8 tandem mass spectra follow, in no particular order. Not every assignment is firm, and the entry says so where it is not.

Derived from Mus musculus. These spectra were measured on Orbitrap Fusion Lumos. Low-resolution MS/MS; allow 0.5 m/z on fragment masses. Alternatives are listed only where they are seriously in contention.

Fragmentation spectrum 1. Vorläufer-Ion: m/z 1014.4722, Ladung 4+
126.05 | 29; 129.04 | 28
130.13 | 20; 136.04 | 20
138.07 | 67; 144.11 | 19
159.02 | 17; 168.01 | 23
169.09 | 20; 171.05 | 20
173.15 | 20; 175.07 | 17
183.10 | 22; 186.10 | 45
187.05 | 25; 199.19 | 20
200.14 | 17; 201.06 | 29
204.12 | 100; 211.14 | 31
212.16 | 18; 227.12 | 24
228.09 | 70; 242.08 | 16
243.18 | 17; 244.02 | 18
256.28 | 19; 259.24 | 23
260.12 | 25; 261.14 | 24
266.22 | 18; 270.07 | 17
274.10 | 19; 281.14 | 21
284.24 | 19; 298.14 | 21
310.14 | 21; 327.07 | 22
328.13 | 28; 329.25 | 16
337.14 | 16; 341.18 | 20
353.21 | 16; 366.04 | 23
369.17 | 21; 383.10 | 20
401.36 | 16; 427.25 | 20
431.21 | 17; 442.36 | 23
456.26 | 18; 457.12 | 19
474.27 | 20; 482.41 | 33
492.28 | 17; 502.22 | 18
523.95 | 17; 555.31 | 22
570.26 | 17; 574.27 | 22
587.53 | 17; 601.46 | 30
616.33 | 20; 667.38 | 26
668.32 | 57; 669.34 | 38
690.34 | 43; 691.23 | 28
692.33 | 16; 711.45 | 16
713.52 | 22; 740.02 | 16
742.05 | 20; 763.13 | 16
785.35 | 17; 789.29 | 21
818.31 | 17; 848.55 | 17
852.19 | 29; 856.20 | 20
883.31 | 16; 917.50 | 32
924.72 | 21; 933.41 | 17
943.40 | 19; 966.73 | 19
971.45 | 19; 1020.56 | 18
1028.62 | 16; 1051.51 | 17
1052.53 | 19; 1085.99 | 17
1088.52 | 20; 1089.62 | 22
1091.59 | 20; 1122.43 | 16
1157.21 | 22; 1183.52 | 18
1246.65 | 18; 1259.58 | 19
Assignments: no assignments
Best candidate: none found
Observed mass: 4053.860 Da

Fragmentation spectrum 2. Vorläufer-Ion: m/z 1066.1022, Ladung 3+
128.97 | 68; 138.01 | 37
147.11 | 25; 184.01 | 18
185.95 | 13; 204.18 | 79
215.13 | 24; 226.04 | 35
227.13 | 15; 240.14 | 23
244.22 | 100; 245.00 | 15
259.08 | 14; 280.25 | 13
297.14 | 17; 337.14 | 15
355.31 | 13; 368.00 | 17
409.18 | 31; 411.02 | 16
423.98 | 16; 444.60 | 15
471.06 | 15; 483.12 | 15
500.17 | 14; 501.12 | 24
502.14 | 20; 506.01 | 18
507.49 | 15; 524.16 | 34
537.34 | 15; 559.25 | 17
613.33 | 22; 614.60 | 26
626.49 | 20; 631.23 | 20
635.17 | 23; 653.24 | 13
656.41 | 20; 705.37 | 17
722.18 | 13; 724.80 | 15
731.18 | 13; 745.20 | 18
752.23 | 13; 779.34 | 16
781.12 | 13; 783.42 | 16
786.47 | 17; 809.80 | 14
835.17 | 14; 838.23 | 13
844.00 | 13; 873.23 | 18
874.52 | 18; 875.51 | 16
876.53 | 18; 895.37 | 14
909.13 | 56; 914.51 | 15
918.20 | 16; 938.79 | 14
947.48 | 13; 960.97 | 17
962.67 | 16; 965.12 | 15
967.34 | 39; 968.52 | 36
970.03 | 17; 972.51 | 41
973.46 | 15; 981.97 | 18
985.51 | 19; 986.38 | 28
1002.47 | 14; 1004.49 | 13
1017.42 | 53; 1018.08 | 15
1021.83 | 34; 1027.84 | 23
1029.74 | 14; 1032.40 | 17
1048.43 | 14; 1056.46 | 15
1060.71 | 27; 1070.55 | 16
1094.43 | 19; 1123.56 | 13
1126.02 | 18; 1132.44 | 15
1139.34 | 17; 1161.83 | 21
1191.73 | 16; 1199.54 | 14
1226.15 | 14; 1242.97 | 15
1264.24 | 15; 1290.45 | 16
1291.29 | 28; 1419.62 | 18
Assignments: no assignments
Best candidate: none found
Observed mass: 3195.285 Da

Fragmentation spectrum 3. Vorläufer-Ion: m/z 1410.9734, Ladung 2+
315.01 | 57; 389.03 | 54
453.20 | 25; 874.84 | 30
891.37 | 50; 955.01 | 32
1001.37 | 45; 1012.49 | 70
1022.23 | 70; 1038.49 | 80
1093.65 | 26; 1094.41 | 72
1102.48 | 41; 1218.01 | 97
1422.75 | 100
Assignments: no assignments
Best candidate: no reliable match
Observed mass: 2819.932 Da

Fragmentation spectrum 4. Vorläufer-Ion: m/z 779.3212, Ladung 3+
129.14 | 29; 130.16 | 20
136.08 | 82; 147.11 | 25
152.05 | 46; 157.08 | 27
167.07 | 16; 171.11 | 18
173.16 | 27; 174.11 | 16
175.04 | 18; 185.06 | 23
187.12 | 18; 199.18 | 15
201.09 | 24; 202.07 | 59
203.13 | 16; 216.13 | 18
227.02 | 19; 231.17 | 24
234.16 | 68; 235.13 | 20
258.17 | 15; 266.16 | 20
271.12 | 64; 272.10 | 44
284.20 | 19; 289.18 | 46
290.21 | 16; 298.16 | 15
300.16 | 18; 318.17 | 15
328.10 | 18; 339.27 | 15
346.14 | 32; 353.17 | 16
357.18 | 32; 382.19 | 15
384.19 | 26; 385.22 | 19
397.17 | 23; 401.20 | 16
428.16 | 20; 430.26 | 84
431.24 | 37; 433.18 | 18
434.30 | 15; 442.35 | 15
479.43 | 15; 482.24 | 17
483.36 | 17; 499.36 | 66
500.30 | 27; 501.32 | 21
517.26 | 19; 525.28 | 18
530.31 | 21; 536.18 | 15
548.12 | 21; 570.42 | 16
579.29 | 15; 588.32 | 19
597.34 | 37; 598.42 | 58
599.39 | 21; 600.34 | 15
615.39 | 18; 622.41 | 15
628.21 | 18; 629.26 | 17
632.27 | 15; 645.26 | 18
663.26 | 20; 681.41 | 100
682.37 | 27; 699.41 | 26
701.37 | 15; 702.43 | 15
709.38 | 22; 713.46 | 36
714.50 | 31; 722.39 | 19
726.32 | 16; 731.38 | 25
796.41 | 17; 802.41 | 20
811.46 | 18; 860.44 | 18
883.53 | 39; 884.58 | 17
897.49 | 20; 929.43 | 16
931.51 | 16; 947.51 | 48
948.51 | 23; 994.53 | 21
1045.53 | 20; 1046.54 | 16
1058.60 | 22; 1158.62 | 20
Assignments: [(430.26, "y4"), (234.16, "y2"), (499.36, "y5-H3PO4"), (271.12, "b3-H2O"), (202.07, "b2"), (598.42, "y6-H3PO4"), (947.51, "y9-H3PO4"), (289.18, "b3"), (597.34, "y5"), (713.46, "y7-H3PO4"), (357.18, "y7-H3PO4^2+"), (129.14, "y1-H2O"), (500.30, "y5-H3PO4 isotope"), (384.19, "b4-H2O"), (147.11, "y1"), (185.06, "b2-NH3"), (948.51, "y9-H3PO4 isotope"), (599.39, "y6-H3PO4 isotope"), (1045.53, "y9"), (517.26, "b5"), (860.44, "y8-H3PO4"), (216.13, "y2-H2O or y4^2+"), (811.46, "y7"), (632.27, "b6"), (579.29, "y5-H2O")]
Best candidate: SNSLDDSTEDVQSM(ox)DVS(ph)PVSK
P(correct): 0.99
Precursor error: +0.3 ppm | From protein: MAP7 domain-containing protein 2 (Map7d2, A2AG50) | Organism: Mus musculus | Observed mass: 2334.942 Da | Order not shown by the fragments: S1-N2, L4-D5, S7-Q12, S13-M14, D15-V16, P18-V19

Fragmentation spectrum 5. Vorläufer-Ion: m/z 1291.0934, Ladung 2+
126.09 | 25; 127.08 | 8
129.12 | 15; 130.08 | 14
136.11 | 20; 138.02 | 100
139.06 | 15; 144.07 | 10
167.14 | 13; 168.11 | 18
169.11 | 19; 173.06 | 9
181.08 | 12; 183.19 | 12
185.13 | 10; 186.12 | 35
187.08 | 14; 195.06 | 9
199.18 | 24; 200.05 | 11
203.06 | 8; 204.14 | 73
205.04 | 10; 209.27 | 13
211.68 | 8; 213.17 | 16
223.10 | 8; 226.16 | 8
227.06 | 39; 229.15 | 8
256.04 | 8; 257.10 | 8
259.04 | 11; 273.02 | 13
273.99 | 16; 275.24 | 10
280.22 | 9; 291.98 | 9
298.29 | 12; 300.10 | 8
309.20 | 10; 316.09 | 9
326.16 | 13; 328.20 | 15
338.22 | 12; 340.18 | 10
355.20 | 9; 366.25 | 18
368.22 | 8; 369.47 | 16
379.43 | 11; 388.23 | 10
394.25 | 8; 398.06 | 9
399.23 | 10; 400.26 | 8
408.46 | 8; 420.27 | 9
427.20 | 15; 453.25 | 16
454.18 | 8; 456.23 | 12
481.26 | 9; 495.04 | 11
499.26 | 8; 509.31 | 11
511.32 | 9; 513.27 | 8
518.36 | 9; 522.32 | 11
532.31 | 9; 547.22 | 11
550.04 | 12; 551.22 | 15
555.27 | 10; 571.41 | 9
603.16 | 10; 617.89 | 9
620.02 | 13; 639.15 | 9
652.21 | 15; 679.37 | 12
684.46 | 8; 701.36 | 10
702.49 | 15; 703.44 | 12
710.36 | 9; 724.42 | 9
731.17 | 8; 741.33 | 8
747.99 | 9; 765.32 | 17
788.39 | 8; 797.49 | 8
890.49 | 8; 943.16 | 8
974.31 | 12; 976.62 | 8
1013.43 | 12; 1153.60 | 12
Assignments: no assignments
Best candidate: no reliable match
Observed mass: 2580.172 Da

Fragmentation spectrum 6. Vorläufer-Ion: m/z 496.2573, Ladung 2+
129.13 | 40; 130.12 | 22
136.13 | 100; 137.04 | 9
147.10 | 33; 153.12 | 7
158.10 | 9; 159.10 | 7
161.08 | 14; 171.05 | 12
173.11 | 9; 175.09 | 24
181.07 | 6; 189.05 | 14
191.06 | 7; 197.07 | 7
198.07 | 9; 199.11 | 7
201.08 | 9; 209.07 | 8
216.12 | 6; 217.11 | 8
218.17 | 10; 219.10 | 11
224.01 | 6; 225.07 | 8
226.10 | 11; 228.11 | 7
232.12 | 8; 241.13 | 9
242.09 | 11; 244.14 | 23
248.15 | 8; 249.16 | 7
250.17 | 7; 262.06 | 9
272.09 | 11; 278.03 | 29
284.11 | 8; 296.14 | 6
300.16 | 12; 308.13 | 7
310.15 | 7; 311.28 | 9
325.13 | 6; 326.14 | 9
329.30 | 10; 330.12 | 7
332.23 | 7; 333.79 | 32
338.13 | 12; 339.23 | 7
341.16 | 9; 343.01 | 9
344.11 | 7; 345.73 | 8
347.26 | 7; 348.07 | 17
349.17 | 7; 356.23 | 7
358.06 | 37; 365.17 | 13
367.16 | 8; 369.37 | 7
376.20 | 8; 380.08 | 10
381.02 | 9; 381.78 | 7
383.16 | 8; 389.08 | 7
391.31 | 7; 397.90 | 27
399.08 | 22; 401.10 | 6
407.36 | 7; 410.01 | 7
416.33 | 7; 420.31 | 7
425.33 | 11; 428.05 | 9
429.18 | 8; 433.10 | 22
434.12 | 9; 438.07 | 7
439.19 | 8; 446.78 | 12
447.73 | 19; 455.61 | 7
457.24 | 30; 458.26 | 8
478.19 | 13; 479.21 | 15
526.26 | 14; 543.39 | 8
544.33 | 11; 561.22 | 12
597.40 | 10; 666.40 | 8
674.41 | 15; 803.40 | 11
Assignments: [(129.13, "y1-H2O"), (358.06, "y3"), (147.10, "y1"), (457.24, "y4"), (244.14, "y2"), (526.26, "y5-H3PO4"), (446.78, "precursor-H3PO4^2+"), (425.33, "y7^2+"), (242.09, "a2"), (226.10, "y2-H2O"), (341.16, "y3-NH3"), (458.26, "y4 isotope"), (367.16, "b3")]
Best candidate: (ac)-VKPS(ph)VNPK picked at isotope +1
P(correct): 0.85
Other candidates: VK(ac)PS(ph)VNPK picked at isotope +1 (0.10)
From protein: Histone-lysine N-methyltransferase, H3 lysine-36 specific (Nsd1, O88491) | Organism: Mus musculus | Observed mass: 990.500 Da (M+1 peak) | Order not shown by the fragments: K2-P3

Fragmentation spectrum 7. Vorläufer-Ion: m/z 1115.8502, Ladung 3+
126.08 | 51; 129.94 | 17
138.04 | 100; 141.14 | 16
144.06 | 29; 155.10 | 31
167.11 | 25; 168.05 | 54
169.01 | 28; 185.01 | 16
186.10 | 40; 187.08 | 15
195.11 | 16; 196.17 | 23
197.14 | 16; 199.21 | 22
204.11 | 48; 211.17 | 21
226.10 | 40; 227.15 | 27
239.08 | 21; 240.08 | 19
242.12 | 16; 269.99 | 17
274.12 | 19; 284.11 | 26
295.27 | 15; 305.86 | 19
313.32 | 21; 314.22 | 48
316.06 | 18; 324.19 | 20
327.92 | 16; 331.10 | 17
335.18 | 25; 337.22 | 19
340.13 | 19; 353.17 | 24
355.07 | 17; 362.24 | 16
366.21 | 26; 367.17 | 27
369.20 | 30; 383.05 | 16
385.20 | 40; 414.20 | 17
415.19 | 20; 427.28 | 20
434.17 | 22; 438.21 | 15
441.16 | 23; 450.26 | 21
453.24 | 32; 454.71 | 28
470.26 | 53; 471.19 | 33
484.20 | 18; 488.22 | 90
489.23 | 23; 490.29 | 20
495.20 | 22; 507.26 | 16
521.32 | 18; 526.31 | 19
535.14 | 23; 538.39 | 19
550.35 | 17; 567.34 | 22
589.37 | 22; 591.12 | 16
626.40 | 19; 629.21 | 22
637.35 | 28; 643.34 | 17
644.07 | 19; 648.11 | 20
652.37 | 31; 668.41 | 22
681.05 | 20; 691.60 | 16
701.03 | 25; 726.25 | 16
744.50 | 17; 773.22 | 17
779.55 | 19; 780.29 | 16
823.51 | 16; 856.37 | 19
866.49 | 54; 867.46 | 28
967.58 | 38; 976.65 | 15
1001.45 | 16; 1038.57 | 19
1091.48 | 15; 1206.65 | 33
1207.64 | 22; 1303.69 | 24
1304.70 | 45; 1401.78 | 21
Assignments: no assignments
Best candidate: no peptide assigned
Observed mass: 3344.529 Da

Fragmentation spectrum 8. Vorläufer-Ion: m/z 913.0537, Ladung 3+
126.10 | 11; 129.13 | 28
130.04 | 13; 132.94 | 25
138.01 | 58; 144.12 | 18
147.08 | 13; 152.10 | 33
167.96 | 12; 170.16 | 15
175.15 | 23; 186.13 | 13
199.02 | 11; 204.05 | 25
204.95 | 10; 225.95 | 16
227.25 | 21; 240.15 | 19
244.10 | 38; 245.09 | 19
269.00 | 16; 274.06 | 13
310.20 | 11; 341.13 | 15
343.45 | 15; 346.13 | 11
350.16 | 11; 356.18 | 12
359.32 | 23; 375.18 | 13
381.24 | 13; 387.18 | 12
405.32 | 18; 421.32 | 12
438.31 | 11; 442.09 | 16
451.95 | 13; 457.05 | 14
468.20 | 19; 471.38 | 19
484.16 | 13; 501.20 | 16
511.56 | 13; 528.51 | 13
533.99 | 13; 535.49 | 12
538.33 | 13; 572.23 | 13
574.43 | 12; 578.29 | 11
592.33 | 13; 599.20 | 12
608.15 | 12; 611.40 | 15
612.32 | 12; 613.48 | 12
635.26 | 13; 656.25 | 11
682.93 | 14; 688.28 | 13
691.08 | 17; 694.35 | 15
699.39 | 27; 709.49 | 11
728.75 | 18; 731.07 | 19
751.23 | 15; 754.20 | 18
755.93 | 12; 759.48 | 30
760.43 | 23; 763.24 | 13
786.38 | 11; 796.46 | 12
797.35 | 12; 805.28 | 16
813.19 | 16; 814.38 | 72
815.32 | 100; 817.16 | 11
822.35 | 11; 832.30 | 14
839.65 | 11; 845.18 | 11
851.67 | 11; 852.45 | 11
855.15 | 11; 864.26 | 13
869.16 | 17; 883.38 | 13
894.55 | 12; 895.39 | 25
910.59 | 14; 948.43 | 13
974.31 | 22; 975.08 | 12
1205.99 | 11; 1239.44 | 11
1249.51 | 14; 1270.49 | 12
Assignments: no assignments
Best candidate: not identified
Observed mass: 2736.139 Da